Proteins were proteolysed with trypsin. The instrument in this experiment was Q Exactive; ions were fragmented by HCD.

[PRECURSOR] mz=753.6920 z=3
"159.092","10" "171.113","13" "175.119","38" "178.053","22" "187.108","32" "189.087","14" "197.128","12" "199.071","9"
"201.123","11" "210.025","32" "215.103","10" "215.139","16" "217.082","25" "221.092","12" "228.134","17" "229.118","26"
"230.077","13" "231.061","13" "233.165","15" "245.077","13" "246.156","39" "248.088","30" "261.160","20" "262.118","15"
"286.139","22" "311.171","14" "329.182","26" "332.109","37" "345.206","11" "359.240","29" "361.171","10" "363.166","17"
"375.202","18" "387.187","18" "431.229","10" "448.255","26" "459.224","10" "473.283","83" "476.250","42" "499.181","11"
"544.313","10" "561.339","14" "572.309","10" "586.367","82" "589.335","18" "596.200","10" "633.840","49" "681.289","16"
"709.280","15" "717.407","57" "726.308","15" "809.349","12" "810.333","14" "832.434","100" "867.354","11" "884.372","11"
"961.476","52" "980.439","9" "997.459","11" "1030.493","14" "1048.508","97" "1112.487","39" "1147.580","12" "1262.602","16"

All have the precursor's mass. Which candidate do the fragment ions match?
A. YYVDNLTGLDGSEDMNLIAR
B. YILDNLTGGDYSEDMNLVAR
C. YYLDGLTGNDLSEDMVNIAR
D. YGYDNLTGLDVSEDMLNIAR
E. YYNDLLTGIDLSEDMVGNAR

Candidate D. The matched b and y ions number 8 for A, 3 for B, 9 for C, 17 for D and 3 for E.

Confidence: 0.99
Matched peaks:
171.11  int. GL
175.12  y1
187.11  int. VS
189.09  int. SE-CO
197.13  int. LT-H2O
199.07  int. SE-H2O
201.12  int. LD-CO
215.10  int. DV
215.14  int. LT
217.08  int. SE
221.09  b2
228.13  int. NL
229.12  int. LD
230.08  int. DN
245.08  int. ED
246.16  y2
286.14  int. GLD
311.17  int. NLT-H2O
329.18  int. NLT
332.11  int. SED
359.24  y3
387.19  int. TGLD
473.28  y4
499.18  b4
586.37  y5
596.20  b5-NH3
709.28  b6-NH3
717.41  y6
726.31  b6
809.35  b7-H2O
810.33  b7-NH3
832.43  y7
867.35  b8-NH3
884.37  b8
961.48  y8
980.44  b9-NH3
997.46  b9
1030.49  y9-H2O
1048.51  y9
1112.49  b10
1147.58  y10
1262.60  y11